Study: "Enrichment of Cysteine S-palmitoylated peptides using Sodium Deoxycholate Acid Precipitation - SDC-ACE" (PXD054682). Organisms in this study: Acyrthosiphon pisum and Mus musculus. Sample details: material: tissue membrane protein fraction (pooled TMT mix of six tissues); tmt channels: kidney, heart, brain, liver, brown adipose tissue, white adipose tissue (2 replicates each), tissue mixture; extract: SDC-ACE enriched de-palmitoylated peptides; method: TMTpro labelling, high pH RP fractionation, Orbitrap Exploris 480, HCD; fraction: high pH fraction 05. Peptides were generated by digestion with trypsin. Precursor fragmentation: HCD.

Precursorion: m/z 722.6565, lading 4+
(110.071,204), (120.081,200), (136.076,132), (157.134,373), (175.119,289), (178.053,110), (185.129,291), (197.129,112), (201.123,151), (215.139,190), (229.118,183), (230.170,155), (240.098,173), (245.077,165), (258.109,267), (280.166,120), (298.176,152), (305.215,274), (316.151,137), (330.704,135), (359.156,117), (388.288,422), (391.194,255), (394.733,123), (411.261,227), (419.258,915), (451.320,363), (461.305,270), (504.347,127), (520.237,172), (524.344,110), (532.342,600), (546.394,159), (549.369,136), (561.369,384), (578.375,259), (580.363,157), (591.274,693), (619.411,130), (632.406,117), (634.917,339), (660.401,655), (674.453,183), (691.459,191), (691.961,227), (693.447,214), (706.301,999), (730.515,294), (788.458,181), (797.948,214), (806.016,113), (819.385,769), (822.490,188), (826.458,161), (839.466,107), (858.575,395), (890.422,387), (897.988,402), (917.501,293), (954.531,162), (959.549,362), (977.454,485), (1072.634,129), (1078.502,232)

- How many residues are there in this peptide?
  Length: 24 residues.

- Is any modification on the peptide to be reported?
  Yes, it has a TMTpro tag on K4.

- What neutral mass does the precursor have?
  2886.597 Da, the result of (m/z minus 1.00728) times 4.

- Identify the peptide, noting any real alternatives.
  ALIK[TMTpro]QPTVLILDEATSALDAESER
Assignment confidence: firm

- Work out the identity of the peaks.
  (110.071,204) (none), (120.081,200) (none), (136.076,132) (none), (157.134,373) (a_2), (175.119,289) (y_1), (178.053,110) (none), (185.129,291) (b_2), (197.129,112) (none), (201.123,151) (none), (215.139,190) (none), (229.118,183) (none), (230.170,155) (none), (240.098,173) (none), (245.077,165) (none), (258.109,267) (none), (280.166,120) (PTV-H2O internal), (298.176,152) (PTV internal), (305.215,274) (tag ion), (316.151,137) (none), (330.704,135) (none), (359.156,117) (none), (388.288,422) (none), (391.194,255) (y_3), (394.733,123) (none), (411.261,227) (PTVL internal), (419.258,915) (none), (451.320,363) (none), (461.305,270) (none), (504.347,127) (none), (520.237,172) (y_4), (524.344,110) (PTVLI internal), (532.342,600) (none), (546.394,159) (none), (549.369,136) (none), (561.369,384) (none), (578.375,259) (b_8++), (580.363,157) (none), (591.274,693) (y_5), (619.411,130) (none), (632.406,117) (none), (634.917,339) (b_9++), (660.401,655) (none), (674.453,183) (IK[TMTpro]Q internal), (691.459,191) (b_10++), (691.961,227) (b_10++ 13C), (693.447,214) (none), (706.301,999) (y_6), (730.515,294) (b_4), (788.458,181) (none), (797.948,214) (none), (806.016,113) (none), (819.385,769) (y_7), (822.490,188) (none), (826.458,161) (none), (839.466,107) (none), (858.575,395) (b_5), (890.422,387) (y_8), (897.988,402) (none), (917.501,293) (none), (954.531,162) (none), (959.549,362) (none), (977.454,485) (y_9), (1072.634,129) (none), (1078.502,232) (y_10)

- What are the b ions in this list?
  b2, b4, b5, b8, b9 and b10.

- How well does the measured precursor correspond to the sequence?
  Expected m/z 722.6541; deviation +3.3 ppm.

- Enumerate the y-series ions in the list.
  y1, y3, y4, y5, y6, y7, y8, y9 and y10.

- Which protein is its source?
  Mitochondrial potassium channel ATP-binding subunit (Abcb8, Q9CXJ4, Mus musculus), residues 607 to 630.